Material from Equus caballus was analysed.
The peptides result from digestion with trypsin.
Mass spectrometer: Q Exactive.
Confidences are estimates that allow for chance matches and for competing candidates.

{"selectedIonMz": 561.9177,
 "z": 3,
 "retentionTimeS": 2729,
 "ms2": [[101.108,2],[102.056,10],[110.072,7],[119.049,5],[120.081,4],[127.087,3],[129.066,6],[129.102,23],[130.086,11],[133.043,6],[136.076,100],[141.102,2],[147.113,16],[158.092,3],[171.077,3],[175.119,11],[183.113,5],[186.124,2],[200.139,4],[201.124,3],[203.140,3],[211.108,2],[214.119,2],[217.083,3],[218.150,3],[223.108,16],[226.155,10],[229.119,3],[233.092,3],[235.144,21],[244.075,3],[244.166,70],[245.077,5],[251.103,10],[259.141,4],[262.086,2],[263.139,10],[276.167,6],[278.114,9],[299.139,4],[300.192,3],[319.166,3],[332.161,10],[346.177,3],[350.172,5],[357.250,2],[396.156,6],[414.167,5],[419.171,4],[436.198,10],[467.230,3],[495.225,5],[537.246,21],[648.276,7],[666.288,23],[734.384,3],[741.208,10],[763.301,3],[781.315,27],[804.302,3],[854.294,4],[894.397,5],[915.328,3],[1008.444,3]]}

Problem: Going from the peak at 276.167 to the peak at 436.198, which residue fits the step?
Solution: The peaks are 160.031 apart, matching cysteine (C) with carbamidomethylation with residue mass 160.031.

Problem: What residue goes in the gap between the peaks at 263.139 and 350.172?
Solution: The match is serine (S): gap 87.033, residue mass 87.032.

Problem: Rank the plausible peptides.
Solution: VYSYYNLDETC[Carbamidomethyl]TR
Match confidence: 99%
Other candidates: nothing close

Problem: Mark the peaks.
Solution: 102.056: Imm-E | 133.043: Imm-C(cam) | 136.076: Imm-Y | 158.092: y1-NH3 | 175.119: y1 | 201.124: int LD-CO | 217.083: int DE-CO | 223.108: int YS-CO | 229.119: int LD | 233.092: int YS-H2O | 235.144: a2 | 244.075: int TC[Carbamidomethyl]-H2O | 245.077: int DE | 251.103: int YS | 259.141: y2-NH3 | 262.086: int TC[Carbamidomethyl] | 263.139: b2 | 276.167: y2 | 278.114: int YN | 332.161: b3-H2O | 350.172: b3 | 396.156: int YSY-H2O | 414.167: int YSY | 419.171: y3-NH3 | 436.198: y3 | 495.225: b4-H2O | 537.246: y4 | 648.276: y5-H2O | 666.288: y5 | 763.301: y6-H2O | 781.315: y6 | 894.397: y7 | 1008.444: y8

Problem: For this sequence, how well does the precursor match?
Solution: The error is +3.9 ppm relative to the theoretical m/z of 561.9155.